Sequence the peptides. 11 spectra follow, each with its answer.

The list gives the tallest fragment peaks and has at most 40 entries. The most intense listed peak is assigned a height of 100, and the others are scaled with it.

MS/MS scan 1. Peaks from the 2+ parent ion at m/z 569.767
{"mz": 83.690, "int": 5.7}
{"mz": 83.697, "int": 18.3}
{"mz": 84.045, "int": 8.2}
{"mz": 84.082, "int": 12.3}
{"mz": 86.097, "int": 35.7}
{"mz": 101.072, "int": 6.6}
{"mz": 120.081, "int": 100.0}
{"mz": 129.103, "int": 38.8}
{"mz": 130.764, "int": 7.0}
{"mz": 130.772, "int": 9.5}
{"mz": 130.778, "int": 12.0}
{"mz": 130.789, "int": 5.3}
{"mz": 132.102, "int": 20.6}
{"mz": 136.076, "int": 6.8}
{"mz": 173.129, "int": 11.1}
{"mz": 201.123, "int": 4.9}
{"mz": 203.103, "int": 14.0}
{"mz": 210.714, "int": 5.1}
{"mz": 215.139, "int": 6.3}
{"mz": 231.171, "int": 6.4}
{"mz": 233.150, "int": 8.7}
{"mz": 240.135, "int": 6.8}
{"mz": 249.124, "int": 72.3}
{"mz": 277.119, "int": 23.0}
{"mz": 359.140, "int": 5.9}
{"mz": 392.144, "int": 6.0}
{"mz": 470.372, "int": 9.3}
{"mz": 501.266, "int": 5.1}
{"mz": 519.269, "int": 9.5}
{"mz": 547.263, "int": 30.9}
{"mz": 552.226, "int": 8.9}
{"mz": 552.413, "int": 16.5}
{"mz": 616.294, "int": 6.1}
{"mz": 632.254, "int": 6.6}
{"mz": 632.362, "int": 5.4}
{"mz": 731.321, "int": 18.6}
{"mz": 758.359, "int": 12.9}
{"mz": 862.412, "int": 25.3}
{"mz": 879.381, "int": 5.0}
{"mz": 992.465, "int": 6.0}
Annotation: 84.045 = E-H2O immonium | 84.082 = K-NH3 immonium | 86.097 = L/I immonium | 120.081 = F immonium | 132.102 = y1 | 231.171 = y2 | 249.124 = a2 | 277.119 = b2 | 392.144 = b3 | 632.362 = y6 | 862.412 = y8
Best candidate: FEDDGSEKVL, probability 0.99
Modifications: none; Calculated mass: 1137.5190 Da; Intensity explained: 51%

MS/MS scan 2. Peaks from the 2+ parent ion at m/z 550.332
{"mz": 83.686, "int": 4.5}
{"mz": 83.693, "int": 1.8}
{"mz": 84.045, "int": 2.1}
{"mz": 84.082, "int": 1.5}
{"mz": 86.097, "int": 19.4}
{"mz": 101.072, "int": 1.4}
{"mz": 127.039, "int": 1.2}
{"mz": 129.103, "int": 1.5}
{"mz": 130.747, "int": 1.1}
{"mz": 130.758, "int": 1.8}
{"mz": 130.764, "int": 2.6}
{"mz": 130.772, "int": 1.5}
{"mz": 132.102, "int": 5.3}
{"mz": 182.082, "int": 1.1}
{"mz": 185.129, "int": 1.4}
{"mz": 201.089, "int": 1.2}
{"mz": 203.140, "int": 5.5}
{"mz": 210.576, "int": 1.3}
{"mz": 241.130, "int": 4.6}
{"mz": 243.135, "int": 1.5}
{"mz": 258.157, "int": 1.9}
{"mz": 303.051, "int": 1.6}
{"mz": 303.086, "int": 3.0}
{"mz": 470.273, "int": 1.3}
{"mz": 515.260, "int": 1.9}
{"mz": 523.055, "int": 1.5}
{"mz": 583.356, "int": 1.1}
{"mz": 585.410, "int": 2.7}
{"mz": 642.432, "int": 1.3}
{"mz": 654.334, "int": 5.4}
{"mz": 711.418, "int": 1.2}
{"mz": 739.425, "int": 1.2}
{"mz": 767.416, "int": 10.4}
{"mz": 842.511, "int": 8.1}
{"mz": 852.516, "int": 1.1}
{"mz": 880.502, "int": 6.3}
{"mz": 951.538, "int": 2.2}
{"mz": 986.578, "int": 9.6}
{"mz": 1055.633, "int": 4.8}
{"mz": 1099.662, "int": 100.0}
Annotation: 84.045 = E-H2O immonium | 86.097 = L/I immonium | 101.072 = Q immonium | 132.102 = y1 | 185.129 = y2-H2O | 203.140 = y2 | 241.130 = b2-NH3 | 258.157 = b2 | 515.260 = b4 | 585.410 = y5 | 654.334 = b5-NH3 | 767.416 = b6-NH3 | 842.511 = y7 | 880.502 = b7-NH3 | 951.538 = b8-NH3 | 1099.662 = p
Best candidate: TRQERILAL, probability 0.99
Modifications: none; Calculated mass: 1098.6509 Da; Intensity explained: 78%

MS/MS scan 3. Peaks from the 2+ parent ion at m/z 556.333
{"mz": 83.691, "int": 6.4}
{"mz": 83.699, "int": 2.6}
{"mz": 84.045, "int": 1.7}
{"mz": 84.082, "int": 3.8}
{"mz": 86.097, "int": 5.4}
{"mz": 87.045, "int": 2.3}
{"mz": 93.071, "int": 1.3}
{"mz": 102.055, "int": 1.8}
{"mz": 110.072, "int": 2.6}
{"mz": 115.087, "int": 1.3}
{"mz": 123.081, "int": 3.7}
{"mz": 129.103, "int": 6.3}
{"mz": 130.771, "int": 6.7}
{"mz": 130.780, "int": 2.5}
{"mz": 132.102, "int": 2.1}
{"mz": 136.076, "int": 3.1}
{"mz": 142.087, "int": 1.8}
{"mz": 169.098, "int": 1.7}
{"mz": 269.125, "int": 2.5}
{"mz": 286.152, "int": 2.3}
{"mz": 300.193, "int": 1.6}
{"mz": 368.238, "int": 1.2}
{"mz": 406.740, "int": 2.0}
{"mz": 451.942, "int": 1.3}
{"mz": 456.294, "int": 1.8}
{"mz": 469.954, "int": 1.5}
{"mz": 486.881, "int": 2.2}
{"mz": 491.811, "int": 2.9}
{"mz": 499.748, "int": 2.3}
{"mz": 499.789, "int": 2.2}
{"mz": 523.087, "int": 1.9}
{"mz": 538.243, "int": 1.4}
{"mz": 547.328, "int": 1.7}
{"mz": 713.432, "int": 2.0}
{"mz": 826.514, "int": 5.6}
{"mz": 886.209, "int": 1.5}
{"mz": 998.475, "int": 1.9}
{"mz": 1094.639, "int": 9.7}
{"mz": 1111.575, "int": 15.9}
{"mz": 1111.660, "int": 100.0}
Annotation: 84.045 = E-H2O immonium | 84.082 = K-NH3 immonium | 86.097 = L/I immonium | 102.055 = a1 | 132.102 = y1 | 269.125 = b2-NH3 | 286.152 = b2 | 300.193 = y3 | 406.740 = b6++ | 456.294 = y4 | 491.811 = y8++ | 547.328 = p-H2O++ | 713.432 = y6 | 826.514 = y7 | 1111.660 = p
Best candidate: ERIKERPAL, probability 0.90
Modifications: none; Calculated mass: 1110.6509 Da; Intensity explained: 62%

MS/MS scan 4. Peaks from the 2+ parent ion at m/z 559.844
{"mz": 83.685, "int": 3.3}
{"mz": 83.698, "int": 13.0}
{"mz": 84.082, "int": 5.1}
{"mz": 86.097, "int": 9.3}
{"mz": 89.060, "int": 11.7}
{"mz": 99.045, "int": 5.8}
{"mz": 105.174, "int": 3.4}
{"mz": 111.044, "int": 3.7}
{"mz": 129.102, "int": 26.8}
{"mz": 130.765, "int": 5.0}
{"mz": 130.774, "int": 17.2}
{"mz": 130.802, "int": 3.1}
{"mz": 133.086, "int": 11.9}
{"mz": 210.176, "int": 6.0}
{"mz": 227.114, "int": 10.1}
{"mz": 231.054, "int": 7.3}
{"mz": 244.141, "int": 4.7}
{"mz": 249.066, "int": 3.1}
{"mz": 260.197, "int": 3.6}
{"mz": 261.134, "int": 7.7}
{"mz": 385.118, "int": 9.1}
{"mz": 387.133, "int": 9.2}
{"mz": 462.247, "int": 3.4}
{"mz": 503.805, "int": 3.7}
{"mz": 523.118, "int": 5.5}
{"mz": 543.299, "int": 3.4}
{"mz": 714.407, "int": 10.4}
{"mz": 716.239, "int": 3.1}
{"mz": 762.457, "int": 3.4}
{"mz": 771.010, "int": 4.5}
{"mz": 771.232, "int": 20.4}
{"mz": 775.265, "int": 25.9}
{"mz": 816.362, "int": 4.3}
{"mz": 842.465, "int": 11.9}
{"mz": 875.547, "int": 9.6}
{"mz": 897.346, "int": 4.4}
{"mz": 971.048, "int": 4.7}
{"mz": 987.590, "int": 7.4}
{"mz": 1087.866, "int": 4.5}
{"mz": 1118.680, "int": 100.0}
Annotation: 84.082 = K-NH3 immonium | 86.097 = L/I immonium | 227.114 = b2-NH3 | 244.141 = b2 | 260.197 = y2 | 462.247 = b4 | 714.407 = b6-NH3 | 842.465 = b7-NH3 | 875.547 = y7 | 987.590 = b8 | 1118.680 = p
Best candidate: SRFARLQKL, probability 0.98
Modifications: none; Calculated mass: 1117.6720 Da; Intensity explained: 43%

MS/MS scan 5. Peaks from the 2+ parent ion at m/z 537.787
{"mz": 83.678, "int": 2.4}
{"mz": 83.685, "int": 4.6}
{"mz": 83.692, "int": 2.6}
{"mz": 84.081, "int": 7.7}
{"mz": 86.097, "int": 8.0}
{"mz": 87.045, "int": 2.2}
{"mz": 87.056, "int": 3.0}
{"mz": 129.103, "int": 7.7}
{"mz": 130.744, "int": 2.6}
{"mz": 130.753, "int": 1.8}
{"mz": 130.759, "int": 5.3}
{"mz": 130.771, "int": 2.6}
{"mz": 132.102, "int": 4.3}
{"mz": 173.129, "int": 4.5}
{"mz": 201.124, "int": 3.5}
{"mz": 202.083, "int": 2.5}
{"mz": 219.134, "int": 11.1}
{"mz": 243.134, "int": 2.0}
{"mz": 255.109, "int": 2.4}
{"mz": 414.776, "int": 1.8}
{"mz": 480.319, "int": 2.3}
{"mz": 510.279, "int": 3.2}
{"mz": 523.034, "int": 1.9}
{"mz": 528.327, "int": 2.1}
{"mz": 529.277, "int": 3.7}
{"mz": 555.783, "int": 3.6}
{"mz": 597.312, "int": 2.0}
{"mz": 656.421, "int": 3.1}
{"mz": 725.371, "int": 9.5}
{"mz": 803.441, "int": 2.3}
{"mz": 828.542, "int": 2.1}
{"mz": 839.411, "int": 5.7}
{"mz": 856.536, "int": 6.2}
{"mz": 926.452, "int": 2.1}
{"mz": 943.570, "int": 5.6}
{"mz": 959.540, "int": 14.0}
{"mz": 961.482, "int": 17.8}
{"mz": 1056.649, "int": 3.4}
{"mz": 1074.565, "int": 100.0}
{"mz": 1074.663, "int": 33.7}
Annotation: 86.097 = L/I immonium | 87.056 = N immonium | 132.102 = y1 | 201.124 = y2-H2O | 219.134 = y2 | 255.109 = b2-NH3 | 510.279 = b4-NH3 | 529.277 = p-NH3++ | 597.312 = b5-NH3 | 725.371 = b6-NH3 | 803.441 = y7 | 839.411 = b7-NH3 | 926.452 = b8-NH3 | 959.540 = y8 | 1074.565 = p
Best candidate: DRRVSQNSL, probability 0.99
Modifications: none; Calculated mass: 1073.5578 Da; Intensity explained: 57%

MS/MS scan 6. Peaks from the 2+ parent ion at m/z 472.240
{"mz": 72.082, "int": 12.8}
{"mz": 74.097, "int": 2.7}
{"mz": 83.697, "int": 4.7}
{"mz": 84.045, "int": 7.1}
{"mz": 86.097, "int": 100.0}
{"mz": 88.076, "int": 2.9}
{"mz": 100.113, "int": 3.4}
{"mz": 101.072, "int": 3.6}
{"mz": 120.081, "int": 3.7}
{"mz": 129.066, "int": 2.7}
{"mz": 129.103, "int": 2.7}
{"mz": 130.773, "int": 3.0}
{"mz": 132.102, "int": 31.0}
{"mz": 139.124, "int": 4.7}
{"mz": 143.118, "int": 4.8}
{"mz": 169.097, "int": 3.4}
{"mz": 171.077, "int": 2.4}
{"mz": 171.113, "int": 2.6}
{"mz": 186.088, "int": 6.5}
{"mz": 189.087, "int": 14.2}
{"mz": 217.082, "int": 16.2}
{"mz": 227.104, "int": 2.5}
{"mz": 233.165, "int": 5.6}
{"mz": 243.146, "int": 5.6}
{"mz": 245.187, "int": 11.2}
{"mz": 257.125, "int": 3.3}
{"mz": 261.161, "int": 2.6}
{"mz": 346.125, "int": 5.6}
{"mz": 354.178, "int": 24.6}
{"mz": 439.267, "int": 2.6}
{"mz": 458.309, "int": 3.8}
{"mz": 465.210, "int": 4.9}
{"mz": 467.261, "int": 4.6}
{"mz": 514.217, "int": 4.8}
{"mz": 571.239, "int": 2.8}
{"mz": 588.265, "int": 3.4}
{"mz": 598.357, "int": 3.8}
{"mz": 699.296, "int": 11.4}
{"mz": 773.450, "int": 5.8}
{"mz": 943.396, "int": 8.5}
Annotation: 84.045 = E-H2O immonium | 86.097 = L/I immonium | 101.072 = Q immonium | 129.066 = int. AG | 132.102 = y1 | 169.097 = int. PA | 186.088 = int. GQ | 189.087 = a2 | 217.082 = b2 | 227.104 = int. EP | 245.187 = y2 | 257.125 = int. AGQ | 346.125 = b3 | 354.178 = int. PAGQ | 467.261 = int. PAGQI | 514.217 = b5 | 571.239 = b6 | 598.357 = y6 | 699.296 = b7
Best candidate: SEEPAGQIL, probability 0.99
Modifications: none; Calculated mass: 942.4658 Da; Intensity explained: 74%

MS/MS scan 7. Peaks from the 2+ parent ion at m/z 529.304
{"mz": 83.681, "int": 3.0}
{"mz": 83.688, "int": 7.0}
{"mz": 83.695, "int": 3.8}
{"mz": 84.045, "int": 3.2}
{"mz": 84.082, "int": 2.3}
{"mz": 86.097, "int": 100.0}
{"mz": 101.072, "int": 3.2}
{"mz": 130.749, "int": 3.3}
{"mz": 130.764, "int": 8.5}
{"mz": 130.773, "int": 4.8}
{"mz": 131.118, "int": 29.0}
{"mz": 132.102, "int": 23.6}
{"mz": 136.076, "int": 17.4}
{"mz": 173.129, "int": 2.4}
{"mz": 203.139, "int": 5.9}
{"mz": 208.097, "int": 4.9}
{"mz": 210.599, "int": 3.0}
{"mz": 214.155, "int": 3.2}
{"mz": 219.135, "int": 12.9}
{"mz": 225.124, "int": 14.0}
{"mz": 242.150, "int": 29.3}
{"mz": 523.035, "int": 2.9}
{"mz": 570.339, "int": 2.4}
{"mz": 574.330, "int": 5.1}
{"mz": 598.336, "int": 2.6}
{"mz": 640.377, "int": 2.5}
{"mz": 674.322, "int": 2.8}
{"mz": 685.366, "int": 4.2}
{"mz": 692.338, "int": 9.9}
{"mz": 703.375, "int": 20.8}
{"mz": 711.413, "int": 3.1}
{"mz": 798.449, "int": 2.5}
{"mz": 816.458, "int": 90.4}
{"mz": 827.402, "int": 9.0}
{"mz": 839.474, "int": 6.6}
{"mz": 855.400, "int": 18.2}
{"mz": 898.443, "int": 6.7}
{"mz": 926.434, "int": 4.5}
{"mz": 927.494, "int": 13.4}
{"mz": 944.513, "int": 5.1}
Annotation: 84.045 = E-H2O immonium | 86.097 = L/I immonium | 101.072 = Q immonium | 132.102 = y1 | 214.155 = a2 | 219.135 = y2 | 225.124 = b2-NH3 | 242.150 = b2 | 574.330 = y5 | 640.377 = b5 | 685.366 = y6-H2O | 703.375 = y6 | 711.413 = b6 | 798.449 = y7-H2O | 816.458 = y7 | 839.474 = b7 | 927.494 = y8-NH3 | 944.513 = y8
Best candidate: LQLERAQSL, probability 0.99
Modifications: none; Calculated mass: 1056.5928 Da; Intensity explained: 69%

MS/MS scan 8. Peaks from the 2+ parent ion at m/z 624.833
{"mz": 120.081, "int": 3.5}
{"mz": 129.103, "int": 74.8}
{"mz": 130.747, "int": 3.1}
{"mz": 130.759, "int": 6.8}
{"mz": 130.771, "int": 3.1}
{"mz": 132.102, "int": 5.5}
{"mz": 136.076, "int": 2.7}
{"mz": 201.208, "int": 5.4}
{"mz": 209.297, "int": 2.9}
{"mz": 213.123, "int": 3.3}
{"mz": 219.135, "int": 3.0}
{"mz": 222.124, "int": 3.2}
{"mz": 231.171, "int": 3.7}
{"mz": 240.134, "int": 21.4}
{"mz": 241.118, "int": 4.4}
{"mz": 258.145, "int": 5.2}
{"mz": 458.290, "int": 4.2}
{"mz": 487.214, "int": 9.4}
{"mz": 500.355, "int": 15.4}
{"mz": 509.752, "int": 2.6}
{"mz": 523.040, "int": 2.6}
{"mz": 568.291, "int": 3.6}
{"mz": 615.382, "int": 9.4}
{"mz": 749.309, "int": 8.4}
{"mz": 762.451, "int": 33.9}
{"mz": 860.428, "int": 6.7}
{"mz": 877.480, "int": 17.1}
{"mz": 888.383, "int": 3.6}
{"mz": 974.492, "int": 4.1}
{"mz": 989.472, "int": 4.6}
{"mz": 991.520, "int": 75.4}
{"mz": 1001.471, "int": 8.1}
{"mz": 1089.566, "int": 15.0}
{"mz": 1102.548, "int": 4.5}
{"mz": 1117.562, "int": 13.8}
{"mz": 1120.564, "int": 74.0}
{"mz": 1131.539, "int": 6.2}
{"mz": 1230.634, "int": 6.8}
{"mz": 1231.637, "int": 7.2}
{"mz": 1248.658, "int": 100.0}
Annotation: 120.081 = F immonium | 132.102 = y1 | 231.171 = y2 | 240.134 = b2-H2O | 241.118 = b2-NH3 | 258.145 = b2 | 487.214 = b4 | 500.355 = y4 | 509.752 = b8++ | 615.382 = y5 | 749.309 = b6 | 762.451 = y6 | 877.480 = y7 | 888.383 = b7-NH3 | 974.492 = y8-NH3 | 991.520 = y8 | 1001.471 = b8-NH3 | 1089.566 = a9 | 1102.548 = y9-H2O | 1117.562 = b9 | 1120.564 = y9 | 1248.658 = p
Best candidate: KENDFDRLVL, probability 0.99
Modifications: none; Calculated mass: 1247.6510 Da; Intensity explained: 74%

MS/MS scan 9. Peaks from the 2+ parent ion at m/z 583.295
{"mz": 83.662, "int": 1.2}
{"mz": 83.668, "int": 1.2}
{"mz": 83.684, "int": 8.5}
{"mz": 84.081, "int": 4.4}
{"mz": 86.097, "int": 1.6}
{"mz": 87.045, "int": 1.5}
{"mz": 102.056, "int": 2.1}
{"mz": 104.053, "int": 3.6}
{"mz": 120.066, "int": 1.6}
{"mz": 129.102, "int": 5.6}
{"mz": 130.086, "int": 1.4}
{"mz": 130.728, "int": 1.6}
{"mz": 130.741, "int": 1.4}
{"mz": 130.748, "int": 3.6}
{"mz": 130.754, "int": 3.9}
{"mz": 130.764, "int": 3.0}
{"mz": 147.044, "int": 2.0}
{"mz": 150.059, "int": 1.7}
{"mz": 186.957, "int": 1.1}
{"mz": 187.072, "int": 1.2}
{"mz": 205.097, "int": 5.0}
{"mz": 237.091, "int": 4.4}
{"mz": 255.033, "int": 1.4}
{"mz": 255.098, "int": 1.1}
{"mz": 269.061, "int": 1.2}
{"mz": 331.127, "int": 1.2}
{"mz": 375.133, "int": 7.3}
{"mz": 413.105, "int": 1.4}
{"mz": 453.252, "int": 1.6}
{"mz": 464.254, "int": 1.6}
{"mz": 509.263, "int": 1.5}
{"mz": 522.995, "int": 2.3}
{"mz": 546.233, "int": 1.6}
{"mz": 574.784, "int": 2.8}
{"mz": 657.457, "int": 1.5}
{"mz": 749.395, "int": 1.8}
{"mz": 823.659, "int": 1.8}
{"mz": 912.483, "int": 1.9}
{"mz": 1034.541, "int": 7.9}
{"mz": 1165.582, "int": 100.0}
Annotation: 84.081 = K-NH3 immonium | 102.056 = E immonium | 104.053 = M immonium | 150.059 = y1 | 237.091 = y2 | 453.252 = y7++ | 464.254 = y4 | 509.263 = y8-NH3++ | 546.233 = b4 | 574.784 = p-NH3++ | 749.395 = y6 | 912.483 = b7-NH3 | 1034.541 = y8 | 1165.582 = p
Best candidate: MERERKVSM, probability 0.99
Modifications: none; Calculated mass: 1164.5743 Da; Intensity explained: 68%

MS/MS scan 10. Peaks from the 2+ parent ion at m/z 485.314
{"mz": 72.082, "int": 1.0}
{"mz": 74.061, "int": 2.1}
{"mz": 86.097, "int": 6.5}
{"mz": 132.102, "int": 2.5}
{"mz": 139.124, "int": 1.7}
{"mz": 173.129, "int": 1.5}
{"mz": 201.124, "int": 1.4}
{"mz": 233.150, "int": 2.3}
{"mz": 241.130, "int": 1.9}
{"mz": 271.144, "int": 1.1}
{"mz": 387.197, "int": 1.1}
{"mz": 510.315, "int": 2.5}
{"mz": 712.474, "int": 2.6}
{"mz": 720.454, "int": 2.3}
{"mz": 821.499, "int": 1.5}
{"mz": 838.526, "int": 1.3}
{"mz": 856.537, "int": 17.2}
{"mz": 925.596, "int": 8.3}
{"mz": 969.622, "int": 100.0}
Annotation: 74.061 = a1 | 86.097 = L/I immonium | 132.102 = y1 | 233.150 = y2 | 241.130 = b2-NH3 | 510.315 = b4-NH3 | 712.474 = y6 | 720.454 = b6-NH3 | 821.499 = b7-NH3 | 838.526 = b7 | 969.622 = p
Best candidate: TRLRPLTL, probability 0.90
Modifications: none; Calculated mass: 968.6131 Da; Intensity explained: 79%

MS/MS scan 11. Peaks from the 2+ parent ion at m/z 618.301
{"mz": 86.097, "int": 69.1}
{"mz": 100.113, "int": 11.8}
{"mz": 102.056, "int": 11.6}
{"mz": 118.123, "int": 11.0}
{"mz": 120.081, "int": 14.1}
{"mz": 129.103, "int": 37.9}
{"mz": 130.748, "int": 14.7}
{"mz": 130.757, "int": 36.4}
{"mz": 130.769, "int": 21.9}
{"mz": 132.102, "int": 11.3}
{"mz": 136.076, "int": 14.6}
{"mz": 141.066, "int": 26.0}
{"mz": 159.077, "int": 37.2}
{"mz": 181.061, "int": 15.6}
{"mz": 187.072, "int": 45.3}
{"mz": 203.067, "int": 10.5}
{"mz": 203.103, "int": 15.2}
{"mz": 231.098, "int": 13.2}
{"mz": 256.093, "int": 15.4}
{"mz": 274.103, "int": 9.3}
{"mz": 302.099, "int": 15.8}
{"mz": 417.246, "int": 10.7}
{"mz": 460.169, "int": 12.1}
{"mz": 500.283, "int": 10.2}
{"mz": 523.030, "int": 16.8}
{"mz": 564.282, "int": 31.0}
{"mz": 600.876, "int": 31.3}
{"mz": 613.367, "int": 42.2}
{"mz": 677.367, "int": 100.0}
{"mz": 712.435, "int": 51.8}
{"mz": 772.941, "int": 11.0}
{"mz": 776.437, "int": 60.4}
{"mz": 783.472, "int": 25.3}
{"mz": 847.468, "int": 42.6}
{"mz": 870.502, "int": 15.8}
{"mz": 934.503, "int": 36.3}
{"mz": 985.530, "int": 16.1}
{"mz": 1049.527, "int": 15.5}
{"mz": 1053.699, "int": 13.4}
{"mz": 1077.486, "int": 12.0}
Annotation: 86.097 = L/I immonium | 102.056 = E immonium | 132.102 = y1 | 159.077 = a2 | 187.072 = b2 | 203.067 = int. DS | 274.103 = a3 | 302.099 = b3 | 417.246 = y3 | 460.169 = b5 | 500.283 = y4-CH4SO | 564.282 = y4 | 613.367 = y5-CH4SO | 677.367 = y5 | 712.435 = y6-CH4SO | 776.437 = y6 | 783.472 = y7-CH4SO | 847.468 = y7 | 870.502 = y8-CH4SO | 934.503 = y8 | 985.530 = y9-CH4SO | 1049.527 = y9
Best candidate: GEDSAVLM(+15.99)ERL, probability 0.99
Modifications: oxidation on M8; Calculated mass: 1234.5864 Da; Intensity explained: 67%

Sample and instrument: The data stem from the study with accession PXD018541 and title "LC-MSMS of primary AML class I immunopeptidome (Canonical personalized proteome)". The sample comes from Homo sapiens. Keep in mind that nobody digested this sample with a protease before measuring it. Run on Q Exactive HF.